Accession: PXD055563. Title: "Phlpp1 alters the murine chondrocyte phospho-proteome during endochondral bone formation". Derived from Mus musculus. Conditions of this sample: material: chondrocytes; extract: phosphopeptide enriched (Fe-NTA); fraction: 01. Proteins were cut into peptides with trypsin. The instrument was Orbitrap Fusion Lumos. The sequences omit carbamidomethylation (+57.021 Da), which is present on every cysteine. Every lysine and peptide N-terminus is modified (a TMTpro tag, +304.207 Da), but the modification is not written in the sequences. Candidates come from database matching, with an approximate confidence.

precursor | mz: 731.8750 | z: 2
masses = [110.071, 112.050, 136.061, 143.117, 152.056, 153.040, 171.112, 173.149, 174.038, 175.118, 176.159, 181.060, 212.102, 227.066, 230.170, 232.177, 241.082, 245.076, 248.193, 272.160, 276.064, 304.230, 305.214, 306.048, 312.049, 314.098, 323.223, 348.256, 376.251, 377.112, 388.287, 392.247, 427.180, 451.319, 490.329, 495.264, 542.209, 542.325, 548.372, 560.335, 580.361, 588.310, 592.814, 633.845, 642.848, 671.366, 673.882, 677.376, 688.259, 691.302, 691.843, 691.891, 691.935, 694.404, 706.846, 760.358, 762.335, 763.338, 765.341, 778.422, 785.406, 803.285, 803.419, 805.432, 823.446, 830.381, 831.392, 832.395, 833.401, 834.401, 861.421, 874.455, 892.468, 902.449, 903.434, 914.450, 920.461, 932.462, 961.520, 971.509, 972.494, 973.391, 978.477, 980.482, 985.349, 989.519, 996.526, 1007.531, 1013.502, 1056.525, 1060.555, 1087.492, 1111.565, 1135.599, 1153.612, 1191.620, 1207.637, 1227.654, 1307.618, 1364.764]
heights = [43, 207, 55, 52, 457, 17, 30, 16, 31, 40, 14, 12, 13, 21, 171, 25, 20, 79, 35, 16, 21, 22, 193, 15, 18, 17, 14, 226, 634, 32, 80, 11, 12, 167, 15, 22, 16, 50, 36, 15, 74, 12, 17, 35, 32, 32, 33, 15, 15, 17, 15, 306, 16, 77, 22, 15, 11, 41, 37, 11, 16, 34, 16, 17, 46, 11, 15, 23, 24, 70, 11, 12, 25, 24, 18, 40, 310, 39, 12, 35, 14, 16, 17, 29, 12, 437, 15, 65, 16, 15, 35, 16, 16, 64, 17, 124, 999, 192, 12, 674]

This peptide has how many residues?
Peptide length = 7 residues.

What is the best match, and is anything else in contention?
{"APS(+79.97)ENEK": "secure"}

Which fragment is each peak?
b1 376.251 | y6-H3PO4 989.519 | a1 348.256 | whole tag 305.214 | y1 451.319 | y3 694.404 | y2 580.361 | b3-H3PO4 542.325 | y4 823.446 | b6-H3PO4 914.450 | b4-H3PO4 671.366 | y5-H3PO4 892.468 | y6-H3PO4²⁺ 495.264 | y4-H2O 805.432 | b5-H3PO4 785.406 | y6 1087.492 | y3-NH3 677.376